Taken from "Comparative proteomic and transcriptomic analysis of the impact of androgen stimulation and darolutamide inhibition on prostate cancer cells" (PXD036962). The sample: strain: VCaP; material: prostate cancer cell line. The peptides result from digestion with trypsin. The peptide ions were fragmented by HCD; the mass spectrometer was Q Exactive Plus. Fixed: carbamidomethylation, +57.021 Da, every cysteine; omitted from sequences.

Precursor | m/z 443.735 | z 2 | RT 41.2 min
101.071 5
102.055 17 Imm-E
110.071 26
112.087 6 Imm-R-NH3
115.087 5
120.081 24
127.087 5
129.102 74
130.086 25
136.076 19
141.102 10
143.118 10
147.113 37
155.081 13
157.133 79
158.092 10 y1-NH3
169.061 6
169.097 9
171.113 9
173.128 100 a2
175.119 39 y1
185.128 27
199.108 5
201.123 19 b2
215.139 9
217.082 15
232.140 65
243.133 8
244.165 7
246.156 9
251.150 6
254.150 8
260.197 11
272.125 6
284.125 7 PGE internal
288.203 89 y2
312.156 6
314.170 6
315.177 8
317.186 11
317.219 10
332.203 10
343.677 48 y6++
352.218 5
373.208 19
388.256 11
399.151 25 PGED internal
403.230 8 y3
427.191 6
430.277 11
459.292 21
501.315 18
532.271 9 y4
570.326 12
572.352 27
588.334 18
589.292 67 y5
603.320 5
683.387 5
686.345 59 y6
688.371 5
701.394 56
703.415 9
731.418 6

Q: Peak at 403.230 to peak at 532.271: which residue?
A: Spacing 129.041 -> glutamate (E), residue mass 129.043.

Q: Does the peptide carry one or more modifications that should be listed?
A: Negative.

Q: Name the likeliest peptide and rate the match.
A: SLPGEDLR, 0.99

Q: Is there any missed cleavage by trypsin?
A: Missed sites: 0.